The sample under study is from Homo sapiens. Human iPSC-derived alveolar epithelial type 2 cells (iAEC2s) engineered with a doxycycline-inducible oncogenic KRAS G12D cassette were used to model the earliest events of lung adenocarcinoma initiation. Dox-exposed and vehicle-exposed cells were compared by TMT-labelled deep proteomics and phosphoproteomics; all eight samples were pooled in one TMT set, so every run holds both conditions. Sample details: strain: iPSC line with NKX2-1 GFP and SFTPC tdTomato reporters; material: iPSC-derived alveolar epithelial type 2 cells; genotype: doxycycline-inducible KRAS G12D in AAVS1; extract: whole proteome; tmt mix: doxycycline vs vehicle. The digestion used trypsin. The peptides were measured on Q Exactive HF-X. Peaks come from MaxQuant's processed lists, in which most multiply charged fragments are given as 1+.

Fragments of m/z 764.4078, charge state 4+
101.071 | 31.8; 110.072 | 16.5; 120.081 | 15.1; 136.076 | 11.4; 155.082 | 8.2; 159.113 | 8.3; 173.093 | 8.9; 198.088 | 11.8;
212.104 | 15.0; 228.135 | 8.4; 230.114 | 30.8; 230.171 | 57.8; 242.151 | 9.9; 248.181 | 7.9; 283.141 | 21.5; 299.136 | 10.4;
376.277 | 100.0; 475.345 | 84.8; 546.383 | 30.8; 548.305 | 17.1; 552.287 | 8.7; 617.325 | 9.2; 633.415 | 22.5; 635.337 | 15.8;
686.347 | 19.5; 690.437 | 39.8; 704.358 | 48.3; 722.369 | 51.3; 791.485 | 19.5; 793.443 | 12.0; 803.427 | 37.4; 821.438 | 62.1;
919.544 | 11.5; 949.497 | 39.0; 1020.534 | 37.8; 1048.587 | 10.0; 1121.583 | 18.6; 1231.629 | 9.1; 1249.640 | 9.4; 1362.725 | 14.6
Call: (tmt)-NGFSSVQATQLQTTQSVEGATGSAVK(tmt), probability 0.99
Modified residues: a TMT 6/10/11-plex tag on the N-terminus and a TMT 6/10/11-plex tag on K26; Chemical formula: C124[13C]8H218N34[15N]2O46; Calculated monoisotopic mass: 3053.6035 Da; Bonds covered: 17 of 25; Source protein: Ubiquitin-associated protein 2-like (UBAP2L, Q14157); Species: Homo sapiens; Precursor neutral mass: 3053.602 Da; Residues whose order the peaks leave open: N1-F3, Q12-V17, G19-A20
Annotated peaks: 101.071 -> immonium Q, 120.081 -> immonium F, 155.082 -> int AT-H2O, 173.093 -> int AT, 212.104 -> int TQ-H2O, 228.135 -> int VQ, 230.114 -> int TQ, 230.171 -> whole tag, 242.151 -> int QL, 376.277 -> y1, 475.345 -> y2, 546.383 -> y3, 548.305 -> b3, 617.325 -> b4-H2O, 633.415 -> y4, 635.337 -> b4, 690.437 -> y5, 704.358 -> b5-H2O, 722.369 -> b5, 791.485 -> y6, 793.443 -> a6, 803.427 -> b6-H2O, 821.438 -> b6, 919.544 -> y8, 949.497 -> b7, 1020.534 -> b8, 1048.587 -> y9, 1121.583 -> b9, 1231.629 -> b10-H2O, 1249.640 -> b10, 1362.725 -> b11